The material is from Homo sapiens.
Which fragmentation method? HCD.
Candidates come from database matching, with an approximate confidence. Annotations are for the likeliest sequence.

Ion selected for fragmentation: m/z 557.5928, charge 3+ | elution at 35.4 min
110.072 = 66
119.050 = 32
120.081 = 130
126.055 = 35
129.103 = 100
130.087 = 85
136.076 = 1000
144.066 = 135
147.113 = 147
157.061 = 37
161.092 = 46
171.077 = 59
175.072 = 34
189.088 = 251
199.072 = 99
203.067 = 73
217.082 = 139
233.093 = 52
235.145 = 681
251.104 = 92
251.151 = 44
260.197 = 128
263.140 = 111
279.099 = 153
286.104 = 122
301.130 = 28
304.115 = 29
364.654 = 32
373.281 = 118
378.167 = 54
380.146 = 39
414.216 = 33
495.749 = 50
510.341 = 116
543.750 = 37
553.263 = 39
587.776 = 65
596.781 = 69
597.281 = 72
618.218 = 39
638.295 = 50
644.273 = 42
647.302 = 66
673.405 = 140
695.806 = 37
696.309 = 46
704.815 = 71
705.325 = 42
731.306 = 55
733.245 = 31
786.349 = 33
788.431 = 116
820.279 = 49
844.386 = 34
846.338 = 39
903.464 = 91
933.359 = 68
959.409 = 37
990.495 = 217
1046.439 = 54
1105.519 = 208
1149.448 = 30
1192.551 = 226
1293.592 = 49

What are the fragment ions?
147.11 = y1 +K, 260.20 = y2 +L, 373.28 = y3 +L, 510.34 = y4 +H, 673.41 = y5 +Y, 788.43 = y6 +D, 903.46 = y7 +D, 990.50 = y8 +S, 495.75 = y8^2, 1105.52 = y9 +D, 553.26 = y9^2, 1192.55 = y10 +S, 596.78 = y10^2, 1293.59 = y11 +T, 647.30 = y11^2, 704.82 = y12^2 +D, 786.35 = y13^2 +Y, 263.14 = b2 +VY, 378.17 = b3 +D, 129.10 = y1-H2O, 130.09 = y1-NH3, 587.78 = y10-H2O^2, 638.30 = y11-H2O^2, 695.81 = y12-H2O^2, 696.31 = y12-NH3^2, 235.15 = a2, 161.09 = internal-TS-CO, 171.08 = internal-TS-H2O, 175.07 = internal-SD-CO, 189.09 = internal-TS, 199.07 = internal-DT-H2O, 203.07 = internal-SD, 217.08 = internal-DT, 251.10 = internal-YD-CO, 251.15 = internal-HL, 279.10 = internal-YD, 286.10 = internal-DTS-H2O, 301.13 = internal-YH, 304.12 = internal-DTS, 380.15 = internal-YDT, 414.22 = internal-YHL, 110.07 = imm. H, 136.08 = imm. Y, 597.28 = y10^2 iso1

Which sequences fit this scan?
VYDTSDSDDYHLLK
Confidence in the match: near certain
Other candidates: nothing close

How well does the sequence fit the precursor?
theoretical_mz=557.5897; error=+5.6 ppm.

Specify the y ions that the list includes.
y1, y2, y3, y4, y5, y6, y7, y8, y9, y10, y11, y12 and y13.

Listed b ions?
b2 and b3.

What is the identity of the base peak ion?
Assignment for m/z 136.076: imm. Y, i.e. the immonium ion of tyrosine.